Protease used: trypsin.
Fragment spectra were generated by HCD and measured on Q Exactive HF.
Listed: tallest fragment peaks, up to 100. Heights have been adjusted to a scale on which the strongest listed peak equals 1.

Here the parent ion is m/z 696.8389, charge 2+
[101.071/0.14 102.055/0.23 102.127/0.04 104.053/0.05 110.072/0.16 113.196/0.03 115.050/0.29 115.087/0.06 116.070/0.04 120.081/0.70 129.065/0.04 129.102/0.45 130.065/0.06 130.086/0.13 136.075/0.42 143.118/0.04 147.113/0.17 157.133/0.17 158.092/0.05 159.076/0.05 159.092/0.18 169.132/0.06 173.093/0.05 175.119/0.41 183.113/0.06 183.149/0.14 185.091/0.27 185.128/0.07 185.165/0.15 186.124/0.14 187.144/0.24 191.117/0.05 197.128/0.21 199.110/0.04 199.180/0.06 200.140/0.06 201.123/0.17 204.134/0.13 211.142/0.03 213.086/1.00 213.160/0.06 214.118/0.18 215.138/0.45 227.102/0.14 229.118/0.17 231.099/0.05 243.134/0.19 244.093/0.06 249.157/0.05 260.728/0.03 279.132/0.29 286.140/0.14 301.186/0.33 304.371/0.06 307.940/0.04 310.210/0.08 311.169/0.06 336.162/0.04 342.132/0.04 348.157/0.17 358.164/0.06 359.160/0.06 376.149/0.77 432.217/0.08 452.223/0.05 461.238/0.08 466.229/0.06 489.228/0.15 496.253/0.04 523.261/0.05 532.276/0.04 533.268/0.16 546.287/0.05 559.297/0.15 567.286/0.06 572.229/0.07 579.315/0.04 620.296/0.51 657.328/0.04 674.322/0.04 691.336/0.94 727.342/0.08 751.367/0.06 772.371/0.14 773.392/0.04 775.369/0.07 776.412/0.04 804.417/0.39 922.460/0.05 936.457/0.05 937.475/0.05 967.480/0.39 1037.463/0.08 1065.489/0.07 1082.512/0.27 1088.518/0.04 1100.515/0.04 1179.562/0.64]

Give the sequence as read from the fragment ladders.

Since the precursor at m/z 696.8389 has charge 2+, its neutral mass is 1391.663 Da.

y ions, from the C-terminus, starting at water plus a proton (19.018):
y1 175.119: +156.101 = R
y(n) 432.217: +257.098 = a gap, perhaps A + W, or E + Q
y(n) 533.268: +101.051 = T
y(n) 620.296: +87.028 = S
y(n) 691.336: +71.040 = A
y(n) 804.417: +113.081 = L/I
y(n) 967.480: +163.063 = Y
y(n) 1082.512: +115.032 = D
y(n) 1179.562: +97.050 = P
Delta (MH+ - last y): 213.11 = a gap, perhaps G + R, or N + V

With a proton (1.007) as the starting point, the b ladder from the N-terminus reads:
b(n) 115.050: +114.043 = a gap consistent with N, or G + G
b(n) 214.118: +99.068 = V
b(n) 311.169: +97.051 = P
b(n) 773.392: +462.223 = residues not identified by this step

Result: <gap 114.043>VPDYLAST<gap 257.098>R, incomplete where a mass is shown. Any L could be I.

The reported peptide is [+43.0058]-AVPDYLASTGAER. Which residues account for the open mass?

The gap of 114.043 is [+43.0058]-A, calculated 114.043.
The gap of 257.098 is GAE, calculated 257.101.
Its calculated mass is 1391.668 Da, and the precursor gives 1391.663.

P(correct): 0.85
Fragment matches:
- 102.055: imm(E)
- 115.050: b1
- 136.075: imm(Y)
- 158.092: y1-NH3
- 175.119: y1
- 186.124: a2
- 214.118: b2
- 311.169: b3
- 376.149: internal PDY
- 432.217: y4
- 533.268: y5
- 620.296: y6
- 691.336: y7
- 773.392: b7
- 804.417: y8
- 967.480: y9
- 1065.489: y10-NH3
- 1082.512: y10
- 1179.562: y11